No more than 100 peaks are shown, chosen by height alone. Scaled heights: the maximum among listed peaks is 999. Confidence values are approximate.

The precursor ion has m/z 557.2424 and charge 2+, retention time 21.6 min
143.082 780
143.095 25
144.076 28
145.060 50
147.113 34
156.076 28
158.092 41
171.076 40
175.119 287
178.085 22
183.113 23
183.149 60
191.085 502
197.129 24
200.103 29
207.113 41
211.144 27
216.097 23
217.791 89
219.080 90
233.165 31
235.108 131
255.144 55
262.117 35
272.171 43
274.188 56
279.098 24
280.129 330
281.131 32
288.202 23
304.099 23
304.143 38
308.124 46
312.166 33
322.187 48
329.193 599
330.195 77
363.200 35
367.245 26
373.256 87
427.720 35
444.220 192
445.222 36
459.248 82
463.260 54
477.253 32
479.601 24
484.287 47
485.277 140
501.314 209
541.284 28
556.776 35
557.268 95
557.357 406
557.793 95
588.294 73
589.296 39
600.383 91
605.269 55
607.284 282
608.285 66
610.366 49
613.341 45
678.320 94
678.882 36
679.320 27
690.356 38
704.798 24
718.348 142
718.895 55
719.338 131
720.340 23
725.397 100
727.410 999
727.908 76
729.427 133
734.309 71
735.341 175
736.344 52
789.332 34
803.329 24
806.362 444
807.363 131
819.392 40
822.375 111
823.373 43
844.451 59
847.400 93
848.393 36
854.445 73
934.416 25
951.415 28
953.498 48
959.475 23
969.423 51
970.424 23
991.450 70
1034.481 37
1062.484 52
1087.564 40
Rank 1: [+57.0215]-SYSMEHFR (prob. 70%); something unlisted (prob. 30%)
Measured neutral mass: 1112.470 Da
What each peak is:
b1	145.060
y1-NH3	158.092
y1	175.119
a2	280.129
a2 13C	281.131
b2	308.124
y2	322.187
y3	459.248
y4	588.294
y4 13C	589.296
y5	719.338
y5 13C	720.340
y6-NH3	789.332
y6	806.362
y6 13C	807.363
y7-H2O	951.415
y7	969.423
y7 13C	970.424

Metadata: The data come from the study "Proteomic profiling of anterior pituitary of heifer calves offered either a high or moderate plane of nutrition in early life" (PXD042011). Taxonomy: Bos taurus. The sample: material: anterior pituitary; time: 21 weeks of age. The digestion used trypsin. Instrument: Q Exactive HF; fragmentation: HCD.